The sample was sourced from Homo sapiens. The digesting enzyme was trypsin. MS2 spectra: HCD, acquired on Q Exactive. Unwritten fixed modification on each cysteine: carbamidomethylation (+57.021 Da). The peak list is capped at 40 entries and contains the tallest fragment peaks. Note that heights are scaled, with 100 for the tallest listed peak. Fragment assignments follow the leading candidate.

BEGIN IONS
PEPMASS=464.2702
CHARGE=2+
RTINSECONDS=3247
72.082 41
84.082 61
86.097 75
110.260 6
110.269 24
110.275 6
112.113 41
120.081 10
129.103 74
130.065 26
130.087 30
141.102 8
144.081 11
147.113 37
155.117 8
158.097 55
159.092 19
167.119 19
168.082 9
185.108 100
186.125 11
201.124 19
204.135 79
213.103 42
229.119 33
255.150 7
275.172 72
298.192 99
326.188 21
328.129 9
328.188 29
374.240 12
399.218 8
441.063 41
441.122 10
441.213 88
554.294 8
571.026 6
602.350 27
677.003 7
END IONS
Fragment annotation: 147.113 y1, 204.135 y2, 275.172 y3, 374.240 y4, 602.350 y6, 326.188 b2, 441.213 b3, 554.294 b4, 129.103 y1-H2O, 130.087 y1-NH3, 186.125 y2-H2O, 112.113 a1, 298.192 a2, 201.124 internal DL-CO, 229.119 internal DL, 328.188 internal DLV, 72.082 imm. V, 84.082 imm. K-NH3, 86.097 imm. L/I, 159.092 imm. W
Plausible peptides:
* [Delta:H(2)C(2)]-LWDLVAGK - 0.90
Mass error: +3.5 ppm; Share of listed intensity explained: 68%; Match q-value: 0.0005; Source protein: Pleiotropic regulator 1 (PLRG1, O43660); Neutral mass: 926.526 Da